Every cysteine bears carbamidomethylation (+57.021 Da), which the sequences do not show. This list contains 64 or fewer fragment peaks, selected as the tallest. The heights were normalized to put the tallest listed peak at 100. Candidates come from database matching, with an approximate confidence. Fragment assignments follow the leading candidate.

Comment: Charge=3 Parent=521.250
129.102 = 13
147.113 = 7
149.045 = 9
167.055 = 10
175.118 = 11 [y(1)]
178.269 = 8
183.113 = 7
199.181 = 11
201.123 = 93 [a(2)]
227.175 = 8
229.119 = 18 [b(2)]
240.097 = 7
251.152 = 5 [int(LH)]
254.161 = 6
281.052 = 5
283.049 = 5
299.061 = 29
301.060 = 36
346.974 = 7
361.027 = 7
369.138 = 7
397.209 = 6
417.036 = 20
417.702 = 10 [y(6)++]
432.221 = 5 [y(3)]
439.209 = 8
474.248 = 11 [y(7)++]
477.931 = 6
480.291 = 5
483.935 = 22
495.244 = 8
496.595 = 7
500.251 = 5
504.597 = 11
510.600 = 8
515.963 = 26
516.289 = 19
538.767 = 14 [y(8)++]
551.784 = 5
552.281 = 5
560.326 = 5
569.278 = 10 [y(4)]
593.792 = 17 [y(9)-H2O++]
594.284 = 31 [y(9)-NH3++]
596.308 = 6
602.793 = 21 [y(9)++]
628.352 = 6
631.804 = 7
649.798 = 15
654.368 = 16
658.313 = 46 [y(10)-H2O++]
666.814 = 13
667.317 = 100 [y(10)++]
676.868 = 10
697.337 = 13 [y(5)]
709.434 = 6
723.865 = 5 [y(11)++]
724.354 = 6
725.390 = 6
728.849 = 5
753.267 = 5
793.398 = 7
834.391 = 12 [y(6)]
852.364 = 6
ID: DLEQELHQHQER, 99%
Modified residues: none; Calculated monoisotopic mass: 1560.7281 Da; Intensity explained: 48%; Protein match: Leucine-rich repeat-containing protein 46 (Lrrc46, Q9DAP0); Residues: 208-219; Protein's organism: Mus musculus; Neutral mass: 1560.728 Da; Order not shown by the fragments: Q10-E11

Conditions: The biological material was derived from Mus musculus. Experimental condition: material: testis; time: 4 weeks postnatal; extract: 80S ribosome (monosome) proteins. Digestion of the proteins employed trypsin. Acquired on Orbitrap Fusion Lumos with HCD.